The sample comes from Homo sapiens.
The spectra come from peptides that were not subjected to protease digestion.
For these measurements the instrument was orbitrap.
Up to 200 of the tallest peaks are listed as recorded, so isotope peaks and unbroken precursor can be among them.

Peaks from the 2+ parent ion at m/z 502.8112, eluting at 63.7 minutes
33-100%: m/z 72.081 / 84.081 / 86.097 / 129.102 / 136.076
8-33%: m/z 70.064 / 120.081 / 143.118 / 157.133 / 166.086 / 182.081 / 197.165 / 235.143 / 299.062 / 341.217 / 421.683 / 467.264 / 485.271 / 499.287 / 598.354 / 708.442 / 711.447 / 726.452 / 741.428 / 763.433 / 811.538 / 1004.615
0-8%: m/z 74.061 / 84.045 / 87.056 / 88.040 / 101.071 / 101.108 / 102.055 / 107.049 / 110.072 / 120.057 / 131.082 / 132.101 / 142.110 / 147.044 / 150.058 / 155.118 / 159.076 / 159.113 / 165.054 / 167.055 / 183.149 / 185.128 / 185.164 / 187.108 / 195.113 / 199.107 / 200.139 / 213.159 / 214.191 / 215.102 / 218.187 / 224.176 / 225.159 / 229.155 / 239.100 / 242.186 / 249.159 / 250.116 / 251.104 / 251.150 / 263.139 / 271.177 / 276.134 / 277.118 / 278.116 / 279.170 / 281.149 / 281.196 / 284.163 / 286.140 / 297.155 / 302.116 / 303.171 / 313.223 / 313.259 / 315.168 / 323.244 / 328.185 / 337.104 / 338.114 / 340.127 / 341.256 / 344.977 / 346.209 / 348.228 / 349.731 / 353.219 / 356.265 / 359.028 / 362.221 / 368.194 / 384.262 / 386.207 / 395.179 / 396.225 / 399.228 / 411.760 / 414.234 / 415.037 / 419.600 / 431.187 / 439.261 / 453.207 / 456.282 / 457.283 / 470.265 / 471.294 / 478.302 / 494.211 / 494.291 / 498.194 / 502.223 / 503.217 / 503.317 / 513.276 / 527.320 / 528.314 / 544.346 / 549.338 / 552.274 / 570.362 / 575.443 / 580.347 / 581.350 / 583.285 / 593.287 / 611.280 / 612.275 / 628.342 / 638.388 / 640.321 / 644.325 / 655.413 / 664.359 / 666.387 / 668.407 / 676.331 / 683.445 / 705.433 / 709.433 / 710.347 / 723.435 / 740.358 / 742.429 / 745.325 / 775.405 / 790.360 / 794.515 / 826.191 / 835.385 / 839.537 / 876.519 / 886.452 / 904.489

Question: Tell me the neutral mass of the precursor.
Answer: (m/z − 1.00728) × 2 = 1003.608 Da.

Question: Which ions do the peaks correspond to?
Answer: [(86.097, "Imm-L/I"), (84.081, "Imm-K-NH3"), (72.081, "Imm-V"), (120.081, "Imm-F"), (166.086, "y1"), (726.452, "b7"), (811.538, "a8"), (708.442, "b7-H2O"), (1004.615, "p"), (763.433, "y7"), (527.320, "b5"), (101.108, "a1"), (655.413, "b6"), (414.234, "internal VDAK"), (242.186, "b2"), (839.537, "b8"), (279.170, "y2"), (456.282, "b4"), (664.359, "y6"), (225.159, "b2-NH3"), (549.338, "y5"), (224.176, "b2-H2O"), (214.191, "a2"), (384.262, "internal AKAI"), (286.140, "internal VDA"), (411.760, "b8-NH3++"), (341.256, "b3"), (328.185, "internal IVD"), (876.519, "y8"), (315.168, "internal DAK"), (271.177, "internal AKA"), (313.223, "internal KAI"), (88.040, "Imm-D"), (638.388, "b6-NH3"), (478.302, "y4"), (323.244, "b3-H2O"), (313.259, "a3"), (457.283, "b4 M+1")]

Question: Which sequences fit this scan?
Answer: {"KIVDAKAIF": 0.99}

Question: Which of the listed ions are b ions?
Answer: b2, b3, b4, b5, b6, b7 and b8.

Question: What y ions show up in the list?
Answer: y1, y2, y4, y5, y6, y7 and y8.